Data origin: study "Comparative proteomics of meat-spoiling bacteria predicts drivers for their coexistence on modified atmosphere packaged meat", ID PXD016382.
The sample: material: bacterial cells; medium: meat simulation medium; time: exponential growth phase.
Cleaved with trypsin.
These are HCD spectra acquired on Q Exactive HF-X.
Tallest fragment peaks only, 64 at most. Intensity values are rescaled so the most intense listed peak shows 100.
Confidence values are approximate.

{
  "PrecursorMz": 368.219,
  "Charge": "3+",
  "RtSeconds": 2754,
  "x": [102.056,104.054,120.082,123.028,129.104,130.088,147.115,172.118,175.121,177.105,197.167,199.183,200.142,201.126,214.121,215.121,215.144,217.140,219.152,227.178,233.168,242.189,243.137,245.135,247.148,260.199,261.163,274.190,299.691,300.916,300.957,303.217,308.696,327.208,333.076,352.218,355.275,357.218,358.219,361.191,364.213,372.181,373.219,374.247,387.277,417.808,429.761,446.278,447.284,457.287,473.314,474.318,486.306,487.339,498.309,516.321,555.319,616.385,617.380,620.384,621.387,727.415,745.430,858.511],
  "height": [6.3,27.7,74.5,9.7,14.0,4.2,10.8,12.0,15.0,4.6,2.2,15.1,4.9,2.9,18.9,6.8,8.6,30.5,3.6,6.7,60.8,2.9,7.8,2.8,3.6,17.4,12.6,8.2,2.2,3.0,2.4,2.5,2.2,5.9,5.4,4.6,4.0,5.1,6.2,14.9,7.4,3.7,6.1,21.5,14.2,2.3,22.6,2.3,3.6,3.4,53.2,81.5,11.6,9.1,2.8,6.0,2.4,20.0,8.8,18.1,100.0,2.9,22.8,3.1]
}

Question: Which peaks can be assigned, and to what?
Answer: 102.06 [immonium E]; 104.05 [immonium M]; 175.12 [y1]; 217.14 [a2]; 245.14 [b2]; 299.69 [y5-H2O^2+]; 303.22 [y2]; 308.70 [y5^2+]; 358.22 [b3]; 364.21 [y6-H2O^2+]; 372.18 [internal LEE]; 373.22 [y6^2+]; 429.76 [y7^2+]; 486.31 [y8^2+]; 487.34 [y4]; 616.39 [y5]; 727.42 [y6-H2O]; 745.43 [y6]; 858.51 [y7]

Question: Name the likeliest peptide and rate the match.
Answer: MLLEELAKR
Confidence: high, 99%
Lower-ranked matches: none close

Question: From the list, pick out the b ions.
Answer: b2 and b3.

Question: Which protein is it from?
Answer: Aspartyl/glutamyl-tRNA(Asn/Gln) amidotransferase subunit B (gatB, A0AB35G1J9, Leuconostoc gelidum), residues 471 to 479; it is shared, with other genes numbering 1.